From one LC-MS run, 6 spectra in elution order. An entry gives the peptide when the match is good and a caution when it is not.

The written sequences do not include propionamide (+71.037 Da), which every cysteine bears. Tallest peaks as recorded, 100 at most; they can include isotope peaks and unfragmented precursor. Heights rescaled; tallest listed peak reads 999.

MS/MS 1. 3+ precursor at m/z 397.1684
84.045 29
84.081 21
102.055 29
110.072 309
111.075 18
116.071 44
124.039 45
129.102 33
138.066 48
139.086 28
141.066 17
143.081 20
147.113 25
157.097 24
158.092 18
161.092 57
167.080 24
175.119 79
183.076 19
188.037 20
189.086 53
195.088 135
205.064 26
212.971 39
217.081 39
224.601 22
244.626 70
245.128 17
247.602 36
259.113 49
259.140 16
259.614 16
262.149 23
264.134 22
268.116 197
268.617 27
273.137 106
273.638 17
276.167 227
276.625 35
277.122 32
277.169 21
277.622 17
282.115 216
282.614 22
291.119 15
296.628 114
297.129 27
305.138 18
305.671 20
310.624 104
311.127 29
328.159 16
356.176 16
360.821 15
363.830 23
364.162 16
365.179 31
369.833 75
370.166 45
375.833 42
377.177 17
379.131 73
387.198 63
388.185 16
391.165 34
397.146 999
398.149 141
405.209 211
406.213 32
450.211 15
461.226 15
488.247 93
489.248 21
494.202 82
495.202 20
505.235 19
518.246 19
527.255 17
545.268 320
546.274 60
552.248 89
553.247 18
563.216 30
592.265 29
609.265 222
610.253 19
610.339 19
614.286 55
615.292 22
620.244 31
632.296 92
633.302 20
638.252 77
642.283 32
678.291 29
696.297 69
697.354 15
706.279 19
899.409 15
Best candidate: HGSDPSGM(ox)ETR
Probability correct: 0.99
Elemental formula: C45H72N16O20S | Mass error: +0.4 ppm | Intensity explained: 60% | Termini: one end was not made by the enzyme
Fragment matches: immonium E-H2O 84.05, immonium E 102.06, immonium H 110.07, immonium H 13C 111.08, y1-NH3 158.09, y1 175.12, b2 195.09, GM(ox) internal 205.06, y4-CH4SO++ 244.63, y4-CH4SO++ 13C 245.13, b5++ 247.60, y2-NH3 259.14, y4-NH3++ 268.12, y4-NH3++ 13C 268.62, y5-CH4SO++ 273.14, y5-CH4SO++ 13C 273.64, y2 276.17, y4++ 276.63, y2 13C 277.17, b3 282.12, b6++ 291.12, y5-NH3++ 296.63, y5-NH3++ 13C 297.13, y5++ 305.14, b7-H2O++ 310.62, b7-H2O++ 13C 311.13, precursor-CH4SO+++ 375.83, b4-H2O 379.13, y3-H2O 387.20, y3-NH3 388.19, precursor-H2O+++ 391.17, y3 405.21, y3 13C 406.21, y4-CH4SO 488.25, y4-CH4SO 13C 489.25, b5 494.20, b5 13C 495.20, y5-CH4SO 545.27, y5-CH4SO 13C 546.27, y4 552.25, y4 13C 553.25, b6-H2O 563.22, y5 609.27, a7 610.25, b7-H2O 620.24, y6-CH4SO 632.30, y6-CH4SO 13C 633.30, b7 638.25, y6-H2O 678.29, y6 696.30

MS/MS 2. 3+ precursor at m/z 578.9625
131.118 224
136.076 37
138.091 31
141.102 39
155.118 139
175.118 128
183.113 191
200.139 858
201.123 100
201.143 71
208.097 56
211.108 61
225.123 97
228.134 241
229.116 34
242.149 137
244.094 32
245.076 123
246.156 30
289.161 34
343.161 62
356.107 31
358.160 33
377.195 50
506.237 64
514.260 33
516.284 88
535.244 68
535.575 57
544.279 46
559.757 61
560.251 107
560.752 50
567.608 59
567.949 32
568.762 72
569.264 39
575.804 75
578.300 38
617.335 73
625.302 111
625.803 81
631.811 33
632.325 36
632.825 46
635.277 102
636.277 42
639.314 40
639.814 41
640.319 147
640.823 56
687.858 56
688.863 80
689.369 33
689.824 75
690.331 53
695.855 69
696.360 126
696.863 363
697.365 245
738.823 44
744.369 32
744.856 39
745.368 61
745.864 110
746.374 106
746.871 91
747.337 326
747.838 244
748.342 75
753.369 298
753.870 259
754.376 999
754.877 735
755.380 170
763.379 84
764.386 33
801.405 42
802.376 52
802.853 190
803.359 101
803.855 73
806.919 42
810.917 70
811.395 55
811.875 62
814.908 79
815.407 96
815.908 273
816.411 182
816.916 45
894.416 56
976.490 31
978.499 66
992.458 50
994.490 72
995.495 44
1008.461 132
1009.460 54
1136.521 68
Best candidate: NLDIERP(ox)TYTNLNR
Probability correct: 0.70
Fragment matches: immonium Y 136.08, y1 175.12, a2 200.14, LD-CO internal 201.12, a2 13C 201.14, b2-NH3 211.11, b2 228.13, LD internal 229.12, y2 289.16, b3 343.16, DIE internal 358.16, DIER internal 514.26, y4 516.28, y9++ 575.80, y5 617.34, y10-NH3++ 631.81, y10++ 640.32, y10++ 13C 640.82, y11-H2O++ 687.86, y11++ 696.86, y11++ 13C 697.37, y12-H2O++ 745.37, y12-NH3++ 745.86, y12++ 754.38, y12++ 13C 754.88, y12++ 13C2 755.38, y13++ 810.92, y8-H2O 976.49, y8 994.49, y8 13C 995.50

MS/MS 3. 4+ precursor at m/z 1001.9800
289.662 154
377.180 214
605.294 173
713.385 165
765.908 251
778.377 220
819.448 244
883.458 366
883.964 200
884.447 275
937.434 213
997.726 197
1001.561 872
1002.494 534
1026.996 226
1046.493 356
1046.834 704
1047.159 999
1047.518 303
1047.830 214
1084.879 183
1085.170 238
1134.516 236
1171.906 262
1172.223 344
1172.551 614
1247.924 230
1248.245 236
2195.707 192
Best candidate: VYNLDFNPPHVHGMDDVTGEPLVQQEDDKPEAVAAR isolated at M+2
Probability correct: 0.55
Fragment matches: b3 377.18, b5 605.29, y7 713.39, y14++ 778.38, y16++ 883.46, y16++ 13C 883.96, y19++ 1027.00, y29+++ 1046.49, y29+++ 13C 1046.83, y29+++ 13C2 1047.16, y32+++ 1171.91

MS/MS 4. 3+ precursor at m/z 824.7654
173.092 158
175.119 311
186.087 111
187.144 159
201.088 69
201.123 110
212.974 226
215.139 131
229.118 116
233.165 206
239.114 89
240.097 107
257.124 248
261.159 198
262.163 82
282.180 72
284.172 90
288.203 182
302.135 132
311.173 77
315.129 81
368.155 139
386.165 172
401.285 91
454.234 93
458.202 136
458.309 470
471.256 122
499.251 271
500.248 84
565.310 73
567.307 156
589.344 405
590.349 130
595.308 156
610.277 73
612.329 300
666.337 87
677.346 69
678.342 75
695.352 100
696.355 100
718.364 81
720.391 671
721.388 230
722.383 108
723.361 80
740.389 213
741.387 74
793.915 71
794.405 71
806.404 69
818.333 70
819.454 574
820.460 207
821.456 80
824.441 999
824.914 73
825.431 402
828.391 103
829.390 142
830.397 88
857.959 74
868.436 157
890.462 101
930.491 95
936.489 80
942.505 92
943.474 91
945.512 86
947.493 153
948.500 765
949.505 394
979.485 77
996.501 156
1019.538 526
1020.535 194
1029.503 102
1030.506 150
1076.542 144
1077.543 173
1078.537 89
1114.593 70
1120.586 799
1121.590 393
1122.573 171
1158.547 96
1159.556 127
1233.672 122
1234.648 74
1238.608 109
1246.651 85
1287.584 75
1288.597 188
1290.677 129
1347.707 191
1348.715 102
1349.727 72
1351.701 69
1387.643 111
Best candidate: AGQELLQQQQGGITAEVMMGILR isolated at M+1
Probability correct: 0.99
Elemental formula: C104H179N31O34S2 | Intensity explained: 62%
Fragment matches: TA internal 173.09, y1 175.12, GQ internal 186.09, IT-CO internal 187.14, AE internal 201.09, EV-CO internal 201.12, IT internal 215.14, EV internal 229.12, b3-H2O 239.11, b3-NH3 240.10, b3 257.12, y2 288.20, TAE internal 302.14, GQE internal 315.13, b4-H2O 368.16, b4 386.17, y3 401.29, y4 458.31, a5 471.26, b5 499.25, y5 589.34, y5 13C 590.35, b6-NH3 595.31, b6 612.33, y6 720.39, y6 13C 721.39, b7-NH3 723.36, b7 740.39, b7 13C 741.39, y15-NH3++ 793.92, y7 819.45, y7 13C 820.46, b8 868.44, y17++ 930.49, y8 948.50, y8 13C 949.51, b9-NH3 979.49, b9 996.50, y9 1019.54, y9 13C 1020.54, y10 1120.59, y10 13C 1121.59, y11 1233.67, b12 1238.61, y12 1290.68, y13 1347.71, y13 13C 1348.72, y13 13C2 1349.73, b13 1351.70

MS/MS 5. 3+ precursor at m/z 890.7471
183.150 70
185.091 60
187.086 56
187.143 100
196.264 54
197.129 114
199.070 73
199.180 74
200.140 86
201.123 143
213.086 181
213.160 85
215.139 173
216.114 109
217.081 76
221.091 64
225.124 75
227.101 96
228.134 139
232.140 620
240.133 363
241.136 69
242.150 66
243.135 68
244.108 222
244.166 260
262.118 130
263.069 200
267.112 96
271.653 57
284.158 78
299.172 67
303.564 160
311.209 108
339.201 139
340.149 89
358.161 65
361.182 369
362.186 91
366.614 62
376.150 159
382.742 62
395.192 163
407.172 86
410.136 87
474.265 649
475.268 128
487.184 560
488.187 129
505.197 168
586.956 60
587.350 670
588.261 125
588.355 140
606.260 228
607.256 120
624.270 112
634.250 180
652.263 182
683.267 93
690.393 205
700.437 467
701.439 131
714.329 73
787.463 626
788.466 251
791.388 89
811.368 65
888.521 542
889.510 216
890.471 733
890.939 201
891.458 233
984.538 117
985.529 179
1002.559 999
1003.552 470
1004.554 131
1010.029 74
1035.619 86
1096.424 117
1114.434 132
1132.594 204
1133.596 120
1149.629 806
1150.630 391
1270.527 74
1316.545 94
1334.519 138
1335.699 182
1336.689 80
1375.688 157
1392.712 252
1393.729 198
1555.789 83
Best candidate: ELDM(ox)FPDYSYGWFNTSLILEGR isolated at M+1
Probability correct: 0.99
Elemental formula: C123H173N27O38S | Intensity explained: 66%
Fragment matches: PD-CO internal 185.09, SL internal 201.12, PD internal 213.09, a2 215.14, GW-CO internal 216.11, YG internal 221.09, b2-H2O 225.12, y2 232.14, b2 243.14, GW internal 244.11, FN internal 262.12, DM(ox) internal 263.07, b3-H2O 340.15, b3 358.16, y3 361.18, y3 13C 362.19, LDM(ox) internal 376.15, YGW internal 407.17, DM(ox)F internal 410.14, y4 474.27, y4 13C 475.27, b4-H2O 487.18, b4-H2O 13C 488.19, b4 505.20, y5 587.35, b5-CH4SO 588.26, y5 13C 588.36, a5 624.27, b5-H2O 634.25, b5 652.26, PDYSYG internal 683.27, y6 700.44, y6 13C 701.44, y7 787.46, y7 13C 788.47, y8 888.52, y9-H2O 984.54, y9-NH3 985.53, y9 1002.56, b9-H2O 1096.42, b9 1114.43, y10-NH3 1132.59, y10-NH3 13C 1133.60, y10 1149.63, y10 13C 1150.63, b11-CH4SO 1270.53, b11 1334.52, y11 1335.70, y12-NH3 1375.69, y12 1392.71, y13 1555.79

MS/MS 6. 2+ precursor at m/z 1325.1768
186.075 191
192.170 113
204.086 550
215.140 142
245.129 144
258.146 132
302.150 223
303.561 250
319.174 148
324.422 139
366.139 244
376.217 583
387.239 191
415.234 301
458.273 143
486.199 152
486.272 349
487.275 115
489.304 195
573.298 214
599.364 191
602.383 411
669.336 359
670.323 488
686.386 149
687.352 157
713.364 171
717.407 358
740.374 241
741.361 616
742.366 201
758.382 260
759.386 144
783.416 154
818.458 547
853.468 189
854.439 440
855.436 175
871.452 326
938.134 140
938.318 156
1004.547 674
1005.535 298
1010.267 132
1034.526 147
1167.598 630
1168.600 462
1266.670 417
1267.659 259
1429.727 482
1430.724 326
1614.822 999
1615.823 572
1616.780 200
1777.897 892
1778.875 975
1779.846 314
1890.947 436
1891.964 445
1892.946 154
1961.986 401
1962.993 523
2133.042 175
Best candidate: ANSPFGLAIYGQYVYWTDLLTQK isolated at M+1
Probability correct: 0.99
Elemental formula: C126H182N28O35 | Intensity explained: 71%
Fragment matches: LT internal 215.14, a3 245.13, y2-NH3 258.15, PFG internal 302.15, y3 376.22, PFGL internal 415.23, PFGLA internal 486.27, PFGLA internal 13C 487.28, y4 489.30, y5 602.38, b7-H2O 669.34, b7-NH3 670.32, b7 687.35, y6 717.41, b8-H2O 740.37, b8-NH3 741.36, b8-NH3 13C 742.37, b8 758.38, b8 13C 759.39, y7 818.46, b9-H2O 853.47, b9-NH3 854.44, b9-NH3 13C 855.44, b9 871.45, y8 1004.55, b10 1034.53, y9 1167.60, y9 13C 1168.60, y10 1266.67, y11 1429.73, y11 13C 1430.72, y13 1614.82, y13 13C 1615.82, y14 1777.90, y15 1890.95, y15 13C 1891.96, y16 1961.99, y16 13C 1962.99

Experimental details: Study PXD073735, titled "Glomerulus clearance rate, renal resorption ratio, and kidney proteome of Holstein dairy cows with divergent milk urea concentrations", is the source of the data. This one is from Bos taurus. Sample conditions: strain: German Holstein; material: kidney cortex and medulla; medium: total mixed ration, 15% crude protein. Digestion of the proteins employed trypsin. Data acquired on Q Exactive HF.